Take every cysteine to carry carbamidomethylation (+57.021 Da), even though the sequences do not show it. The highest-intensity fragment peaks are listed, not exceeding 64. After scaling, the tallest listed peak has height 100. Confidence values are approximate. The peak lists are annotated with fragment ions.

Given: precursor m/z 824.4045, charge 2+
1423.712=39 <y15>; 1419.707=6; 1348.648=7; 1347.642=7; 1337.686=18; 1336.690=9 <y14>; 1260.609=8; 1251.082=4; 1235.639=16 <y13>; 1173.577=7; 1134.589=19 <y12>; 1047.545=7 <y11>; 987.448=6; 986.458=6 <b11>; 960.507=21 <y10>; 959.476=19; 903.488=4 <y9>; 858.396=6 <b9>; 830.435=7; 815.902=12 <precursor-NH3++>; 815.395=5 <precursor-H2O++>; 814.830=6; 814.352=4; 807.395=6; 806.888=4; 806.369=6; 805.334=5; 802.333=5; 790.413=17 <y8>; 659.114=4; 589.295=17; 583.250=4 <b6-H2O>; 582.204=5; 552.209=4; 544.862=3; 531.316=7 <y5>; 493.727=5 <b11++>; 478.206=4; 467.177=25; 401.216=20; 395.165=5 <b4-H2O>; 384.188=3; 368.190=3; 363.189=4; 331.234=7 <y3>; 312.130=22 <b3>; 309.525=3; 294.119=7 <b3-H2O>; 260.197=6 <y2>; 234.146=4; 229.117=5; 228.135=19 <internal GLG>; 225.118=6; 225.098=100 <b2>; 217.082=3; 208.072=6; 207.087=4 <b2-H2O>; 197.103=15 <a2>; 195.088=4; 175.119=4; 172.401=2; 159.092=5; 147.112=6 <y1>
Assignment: SHSTTSSGLGAMAEALK
Probability: 99%
Alternatives: none
Mods: none | Formula: C67H114N20O26S | Backbone bonds with an ion: 13 of 16 | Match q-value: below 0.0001 | Organism: Bdellovibrio bacteriovorus | Measured neutral mass: 1646.794 Da | Order taken from the database: S1-H2, G10-A11, A13-E14

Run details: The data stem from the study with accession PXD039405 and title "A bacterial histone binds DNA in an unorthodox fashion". Conditions of this sample: organism: Bdellovibrio bacteriovorus; material: cells; extract: whole cell extract; method: Q Exactive, HCD, 120 min gradient. The proteins were cleaved with trypsin. These are HCD spectra.